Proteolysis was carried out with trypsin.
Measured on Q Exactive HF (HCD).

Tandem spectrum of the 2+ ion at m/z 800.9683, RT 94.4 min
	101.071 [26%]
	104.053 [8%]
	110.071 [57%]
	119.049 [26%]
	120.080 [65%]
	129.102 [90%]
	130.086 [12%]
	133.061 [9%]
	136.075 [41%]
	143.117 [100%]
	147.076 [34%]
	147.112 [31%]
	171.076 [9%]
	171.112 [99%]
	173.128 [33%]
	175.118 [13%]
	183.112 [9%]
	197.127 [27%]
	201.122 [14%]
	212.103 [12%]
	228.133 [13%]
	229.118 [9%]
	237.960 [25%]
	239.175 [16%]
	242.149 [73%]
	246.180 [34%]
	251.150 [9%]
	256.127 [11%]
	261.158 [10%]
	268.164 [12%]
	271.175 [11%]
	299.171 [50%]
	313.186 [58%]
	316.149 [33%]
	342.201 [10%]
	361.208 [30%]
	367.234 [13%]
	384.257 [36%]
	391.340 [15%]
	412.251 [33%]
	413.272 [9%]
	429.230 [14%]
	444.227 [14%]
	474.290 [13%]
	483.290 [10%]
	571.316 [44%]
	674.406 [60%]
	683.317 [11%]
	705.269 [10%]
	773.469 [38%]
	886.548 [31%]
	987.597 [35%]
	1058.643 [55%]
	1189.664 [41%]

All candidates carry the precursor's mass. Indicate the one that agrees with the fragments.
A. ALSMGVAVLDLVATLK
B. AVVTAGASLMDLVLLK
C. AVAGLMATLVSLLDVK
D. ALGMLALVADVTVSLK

AVAGLMATLVSLLDVK (C).

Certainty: 0.99
Assigned peaks: 147.112 (y1) | 246.180 (y2) | 361.208 (y3) | 474.290 (y4) | 674.406 (y6) | 773.469 (y7) | 886.548 (y8) | 987.597 (y9) | 1058.643 (y10) | 1189.664 (y11) | 171.112 (b2) | 242.149 (b3) | 299.171 (b4) | 412.251 (b5) | 129.102 (y1-H2O) | 130.086 (y1-NH3) | 143.117 (a2) | 271.175 (a4) | 384.257 (a5) | 173.128 (internal SL-CO) | 183.112 (internal SL-H2O) | 201.122 (internal SL) | 228.133 (internal VAG) | 229.118 (internal LD) | 342.201 (internal LLD) | 413.272 (internal LVSL) | 429.230 (internal SLLD) | 104.053 (immonium M)